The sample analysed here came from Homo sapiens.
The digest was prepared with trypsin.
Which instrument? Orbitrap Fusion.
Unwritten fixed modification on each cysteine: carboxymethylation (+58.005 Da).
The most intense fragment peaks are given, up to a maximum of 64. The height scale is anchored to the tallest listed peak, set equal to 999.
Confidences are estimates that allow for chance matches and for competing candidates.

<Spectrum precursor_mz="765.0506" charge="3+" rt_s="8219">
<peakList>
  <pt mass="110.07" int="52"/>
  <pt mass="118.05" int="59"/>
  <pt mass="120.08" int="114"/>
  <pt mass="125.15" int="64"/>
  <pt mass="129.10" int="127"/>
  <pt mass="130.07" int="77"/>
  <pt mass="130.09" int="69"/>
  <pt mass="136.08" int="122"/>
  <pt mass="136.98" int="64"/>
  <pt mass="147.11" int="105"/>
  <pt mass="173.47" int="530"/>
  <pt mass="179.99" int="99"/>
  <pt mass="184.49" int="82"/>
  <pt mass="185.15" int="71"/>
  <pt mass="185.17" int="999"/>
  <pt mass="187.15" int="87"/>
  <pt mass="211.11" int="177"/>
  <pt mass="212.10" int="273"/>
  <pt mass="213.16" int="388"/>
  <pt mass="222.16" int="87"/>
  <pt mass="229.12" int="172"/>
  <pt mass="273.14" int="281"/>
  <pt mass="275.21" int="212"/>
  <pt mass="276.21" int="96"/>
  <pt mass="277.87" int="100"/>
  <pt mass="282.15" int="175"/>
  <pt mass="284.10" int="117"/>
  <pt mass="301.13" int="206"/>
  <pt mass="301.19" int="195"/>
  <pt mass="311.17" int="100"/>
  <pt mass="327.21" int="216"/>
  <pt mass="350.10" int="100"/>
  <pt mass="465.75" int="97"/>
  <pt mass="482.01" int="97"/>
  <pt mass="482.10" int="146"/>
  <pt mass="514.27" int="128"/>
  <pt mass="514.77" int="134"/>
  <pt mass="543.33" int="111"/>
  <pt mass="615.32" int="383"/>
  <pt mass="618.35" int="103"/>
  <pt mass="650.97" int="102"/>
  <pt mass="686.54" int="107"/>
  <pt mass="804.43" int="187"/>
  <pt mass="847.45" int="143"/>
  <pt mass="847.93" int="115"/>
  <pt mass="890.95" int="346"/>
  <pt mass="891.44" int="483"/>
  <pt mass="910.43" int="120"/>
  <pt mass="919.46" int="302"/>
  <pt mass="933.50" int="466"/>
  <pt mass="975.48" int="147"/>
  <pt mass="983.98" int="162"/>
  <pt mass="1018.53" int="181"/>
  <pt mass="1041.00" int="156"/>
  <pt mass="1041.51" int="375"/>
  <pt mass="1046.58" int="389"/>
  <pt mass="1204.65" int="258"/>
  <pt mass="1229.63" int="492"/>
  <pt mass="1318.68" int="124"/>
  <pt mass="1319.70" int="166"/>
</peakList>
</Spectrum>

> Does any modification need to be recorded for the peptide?
No reportable modification.

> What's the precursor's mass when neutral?
Result 2292.130 Da; calc: (m/z − 1.00728) × 3.

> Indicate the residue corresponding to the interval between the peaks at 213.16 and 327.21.
The difference is 114.05, which corresponds to asparagine (N), residue mass 114.04.

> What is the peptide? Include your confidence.
#1 LVNWSCTLNSAISDIEVDKK [secure]

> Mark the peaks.
129.10 [y1-H2O]; 130.09 [y1-NH3]; 147.11 [y1]; 185.17 [a2]; 213.16 [b2]; 275.21 [y2]; 327.21 [b3]; 350.10 [int(SCT)]; 618.35 [y5]; 890.95 [y16²⁺]; 891.44 [y16²⁺ M+1]; 933.50 [y8]; 975.48 [b8]; 983.98 [y17²⁺]; 1041.00 [y18²⁺]; 1041.51 [y18²⁺ M+1]; 1046.58 [y9]; 1204.65 [y11]; 1318.68 [y12]

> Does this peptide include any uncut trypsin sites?
1; cleavage was missed after K19.

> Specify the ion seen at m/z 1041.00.
For m/z 1041.00, the assignment is y18²⁺: the last 18 residues (NWSCTLNSAISDIEVDKK), charge 2+.

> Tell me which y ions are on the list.
y1, y2, y5, y8, y9, y11, y12, y16, y17 and y18.